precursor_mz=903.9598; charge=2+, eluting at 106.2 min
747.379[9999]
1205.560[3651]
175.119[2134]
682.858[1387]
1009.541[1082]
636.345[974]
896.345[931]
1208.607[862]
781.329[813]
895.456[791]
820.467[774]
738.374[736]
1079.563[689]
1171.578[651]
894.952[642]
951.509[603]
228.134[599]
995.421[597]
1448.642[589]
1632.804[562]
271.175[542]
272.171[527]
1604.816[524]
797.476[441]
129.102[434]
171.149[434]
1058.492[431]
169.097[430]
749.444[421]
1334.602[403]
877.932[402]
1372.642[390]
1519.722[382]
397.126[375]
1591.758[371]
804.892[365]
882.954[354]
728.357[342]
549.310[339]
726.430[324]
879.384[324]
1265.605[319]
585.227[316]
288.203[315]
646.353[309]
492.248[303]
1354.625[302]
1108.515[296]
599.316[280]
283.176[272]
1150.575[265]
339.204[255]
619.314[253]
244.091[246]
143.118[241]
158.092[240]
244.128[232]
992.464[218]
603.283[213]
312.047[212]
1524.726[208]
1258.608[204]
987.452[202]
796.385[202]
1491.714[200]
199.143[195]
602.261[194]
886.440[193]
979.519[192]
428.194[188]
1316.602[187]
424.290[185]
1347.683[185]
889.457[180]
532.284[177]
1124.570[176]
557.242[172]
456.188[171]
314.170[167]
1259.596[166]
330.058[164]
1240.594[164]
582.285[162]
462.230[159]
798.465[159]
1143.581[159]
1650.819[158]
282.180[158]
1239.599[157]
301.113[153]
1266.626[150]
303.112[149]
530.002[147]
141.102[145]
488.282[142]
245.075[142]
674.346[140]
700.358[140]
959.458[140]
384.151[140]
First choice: VVDEREQMAISGGFIR - 99%
Mods: none | Calculated mass: 1805.9094 Da | Error: -2.4 ppm | Share of listed intensity explained: 57% | Bonds covered: 13 of 15 | Measured neutral mass: 1805.905 Da
Peak labels: y13++ (747.38) | y1 (175.12) | y12++ (682.86) | y6 (636.35) | y11 (1208.61) | precursor-NH3++ (895.46) | y8 (820.47) | y13-H2O++ (738.37) | y10 (1079.56) | b10 (1171.58) | precursor-H2O++ (894.95) | y9 (951.51) | b15 (1632.80) | y2-NH3 (271.18) | a15 (1604.82) | a2 (171.15) | b9 (1058.49) | b13 (1372.64) | b14 (1519.72) | y14-NH3 (1591.76) | y14++ (804.89) | b6 (728.36) | y5 (549.31) | y2 (288.20) | b5 (599.32) | y6-NH3 (619.31) | y1-NH3 (158.09) | b11 (1258.61) | b8 (987.45) | y14-NH3++ (796.39) | b2 (199.14) | y12-NH3 (1347.68) | y5-NH3 (532.28) | b3 (314.17) | b11-H2O (1240.59) | b5-NH3 (582.29) | a10 (1143.58) | internal DE (245.08) | y12-NH3++ (674.35) | a6 (700.36) | a8 (959.46)

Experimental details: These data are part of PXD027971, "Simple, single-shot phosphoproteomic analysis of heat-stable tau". Species in the dataset: Macaca mulatta and Rattus norvegicus. Recorded for this sample: material: dorsolateral prefrontal cortex; time: 25.3 years of age; age group: aged; extract: heat-stable fraction, total lysate (unenriched). Protease used: trypsin. Which instrument? Q Exactive.